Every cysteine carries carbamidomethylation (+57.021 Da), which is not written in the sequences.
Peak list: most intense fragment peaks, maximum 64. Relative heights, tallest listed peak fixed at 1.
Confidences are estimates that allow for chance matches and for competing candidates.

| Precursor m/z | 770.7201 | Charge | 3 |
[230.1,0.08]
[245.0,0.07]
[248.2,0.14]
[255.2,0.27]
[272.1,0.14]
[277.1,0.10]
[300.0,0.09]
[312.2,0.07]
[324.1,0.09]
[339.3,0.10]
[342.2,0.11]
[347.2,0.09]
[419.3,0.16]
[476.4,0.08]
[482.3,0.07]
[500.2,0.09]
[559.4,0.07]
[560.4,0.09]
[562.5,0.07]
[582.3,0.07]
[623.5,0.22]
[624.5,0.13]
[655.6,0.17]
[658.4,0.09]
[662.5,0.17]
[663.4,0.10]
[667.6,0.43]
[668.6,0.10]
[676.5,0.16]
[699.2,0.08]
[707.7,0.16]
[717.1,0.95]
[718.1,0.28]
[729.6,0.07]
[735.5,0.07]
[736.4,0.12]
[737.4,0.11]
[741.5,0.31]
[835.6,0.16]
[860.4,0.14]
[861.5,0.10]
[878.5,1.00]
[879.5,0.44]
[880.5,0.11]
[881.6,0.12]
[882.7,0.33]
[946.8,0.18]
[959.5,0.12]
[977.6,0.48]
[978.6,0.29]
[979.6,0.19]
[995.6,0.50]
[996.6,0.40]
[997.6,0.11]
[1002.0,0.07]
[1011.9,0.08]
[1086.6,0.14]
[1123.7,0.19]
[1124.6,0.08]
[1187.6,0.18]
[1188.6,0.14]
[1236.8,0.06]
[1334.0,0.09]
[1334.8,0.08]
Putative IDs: {"AAFEKESDVPLKNEEFEVTK": "99%"}
PTMs: none | Elemental formula: C103H160N24O36 | Calculated mass: 2309.1427 Da | Mass error: -1.8 ppm | Bond coverage: 13 of 19 | Observed mass: 2309.138 Da | Order taken from the database: A1-E4, S7-D8, T19-K20
Interpreted peaks:
- 248.2: y2
- 272.1: b3-H2O
- 312.2: y5^2
- 347.2: y3
- 419.3: b4
- 476.4: y4
- 562.5: y9^2
- 623.5: y5
- 655.6: b17^3
- 658.4: b6-H2O or b12^2
- 667.6: y11^2
- 676.5: b6
- 717.1: y12^2
- 835.6: b15-H2O^2
- 860.4: b8-H2O
- 878.5: b8
- 879.5: b8+i
- 881.6: y7
- 882.7: y15^2
- 946.8: y16^2
- 959.5: b9-H2O
- 977.6: b9
- 978.6: b9+i
- 995.6: y8
- 996.6: y8+i
- 1002.0: y17-H2O^2
- 1123.7: y9
- 1124.6: y9+i
- 1187.6: b11
- 1188.6: b11+i
- 1236.8: y10

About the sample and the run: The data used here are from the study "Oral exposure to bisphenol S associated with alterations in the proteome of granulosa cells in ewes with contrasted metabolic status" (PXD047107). The sample is from Ovis aries. Granulosa cells lysed in SDS buffer; 50 µg protein run on SDS-PAGE, cut into 4 strips, in-gel reduced, alkylated, trypsin digested, C18 cleaned; nanoLC (C18, 90 min gradient) on LTQ Orbitrap Velos Pro, positive DDA top-20 CID. Conditions of this sample: strain: Ile-de-France; material: granulosa cells from preovulatory follicles; fraction: gel band 4. Proteolytic enzyme: trypsin. The instrument in this experiment was LTQ Orbitrap Velos. Fragments were measured at unit resolution, so match them within 0.5 m/z.